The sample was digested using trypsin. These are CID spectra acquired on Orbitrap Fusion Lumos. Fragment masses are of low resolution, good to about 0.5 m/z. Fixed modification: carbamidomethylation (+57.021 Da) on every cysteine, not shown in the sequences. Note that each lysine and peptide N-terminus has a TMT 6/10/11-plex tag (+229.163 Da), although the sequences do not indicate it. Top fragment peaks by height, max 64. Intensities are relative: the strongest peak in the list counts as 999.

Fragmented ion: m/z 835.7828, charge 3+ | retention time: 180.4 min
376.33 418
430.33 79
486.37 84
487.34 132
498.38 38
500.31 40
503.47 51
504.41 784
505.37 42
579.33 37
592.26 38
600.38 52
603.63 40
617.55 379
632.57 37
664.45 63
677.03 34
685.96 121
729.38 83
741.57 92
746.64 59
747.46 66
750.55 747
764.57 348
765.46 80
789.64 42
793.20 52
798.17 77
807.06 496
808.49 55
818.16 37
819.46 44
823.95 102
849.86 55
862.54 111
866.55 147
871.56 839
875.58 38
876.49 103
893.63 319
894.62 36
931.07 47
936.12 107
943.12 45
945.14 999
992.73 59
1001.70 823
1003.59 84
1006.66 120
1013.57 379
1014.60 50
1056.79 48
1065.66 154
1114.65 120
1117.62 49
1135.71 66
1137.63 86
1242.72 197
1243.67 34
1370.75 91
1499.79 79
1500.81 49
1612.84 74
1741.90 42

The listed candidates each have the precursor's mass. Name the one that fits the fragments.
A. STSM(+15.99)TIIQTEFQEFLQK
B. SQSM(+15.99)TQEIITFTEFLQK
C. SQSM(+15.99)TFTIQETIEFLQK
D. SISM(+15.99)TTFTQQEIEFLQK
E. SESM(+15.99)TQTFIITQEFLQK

Candidate D.

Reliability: 99%
Fragment annotation:
945.14	b14++
1001.70	b15++
504.41	y2
750.55	b11++
807.06	b12++
376.33	y1
1013.57	b7
617.55	y3
764.57	y4
893.63	y5
1242.72	b9
1065.66	b16++
866.55	b6
487.34	y2-NH3
685.96	b10++
1006.66	y6
1114.65	b8
936.12	b14-H2O++
876.49	y5-NH3
741.57	b11-H2O++
1370.75	b10
486.37	y2-H2O
430.33	b2
1499.79	b11
798.17	b12-H2O++
1612.84	b12
1135.71	y7
664.45	b4
992.73	b15-H2O++
746.64	y4-H2O
600.38	y3-NH3
1014.60	b7 M+1
1500.81	b11 M+1
1056.79	b16-H2O++
505.37	y2 M+1
1741.90	b13
875.58	y5-H2O
632.57	y8++
894.62	y5 M+1
1243.67	b9 M+1
677.03	b10-H2O++